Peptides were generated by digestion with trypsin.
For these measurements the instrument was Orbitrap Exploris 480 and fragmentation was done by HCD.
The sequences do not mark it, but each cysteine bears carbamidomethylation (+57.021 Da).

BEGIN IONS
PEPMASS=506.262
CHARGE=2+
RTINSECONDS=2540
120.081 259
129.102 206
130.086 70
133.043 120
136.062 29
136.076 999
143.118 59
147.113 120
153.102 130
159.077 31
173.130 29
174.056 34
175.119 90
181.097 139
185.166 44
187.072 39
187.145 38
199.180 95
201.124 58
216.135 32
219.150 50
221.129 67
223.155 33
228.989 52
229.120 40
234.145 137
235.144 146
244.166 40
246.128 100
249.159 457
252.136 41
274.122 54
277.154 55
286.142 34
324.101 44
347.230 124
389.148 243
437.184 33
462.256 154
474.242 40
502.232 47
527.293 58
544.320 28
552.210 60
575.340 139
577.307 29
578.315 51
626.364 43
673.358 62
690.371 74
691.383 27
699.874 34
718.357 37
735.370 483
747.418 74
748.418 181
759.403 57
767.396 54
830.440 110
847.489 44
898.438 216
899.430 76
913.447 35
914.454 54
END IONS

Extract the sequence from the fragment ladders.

Precursor m/z 506.262, charge 2+, neutral mass 1010.509 Da.

y series read C-terminus first; origin at water plus a proton (19.018):
y1 147.113: +128.095 = K
y2 234.145: +87.032 = S
y3 347.230: +113.085 = L/I
y4 462.256: +115.026 = D
y5 575.340: +113.084 = L/I
y6 735.370: +160.030 = C(+57.02)
y7 898.438: +163.068 = Y
How far from the last y ion to MH+? 113.08 = L/I

b series, N-terminal residue first, counted from a proton (1.007):
b2 277.154: +276.147 = a gap, perhaps L/I + Y
b3 437.184: +160.030 = C(+57.02)

The matched sequence, LYCIDLSK, has a theoretical mass of 1010.511 Da. These steps cannot tell L from I.

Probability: 99%
Fragment annotation:
ion	m/z
y1	147.113
y2	234.145
y3	347.230
y4	462.256
y5	575.340
y6	735.370
y7	898.438
b2	277.154
b3	437.184
y1-H2O	129.102
y1-NH3	130.086
y2-H2O	216.135
a2	249.159
internal LS-CO	173.130
internal LS	201.124
internal ID	229.120
internal CI-CO	246.128
internal CI	274.122
internal YC	324.101
internal CID	389.148
internal CIDL	502.232
internal YCID	552.210
imm(C(cam))	133.043
imm(Y)	136.076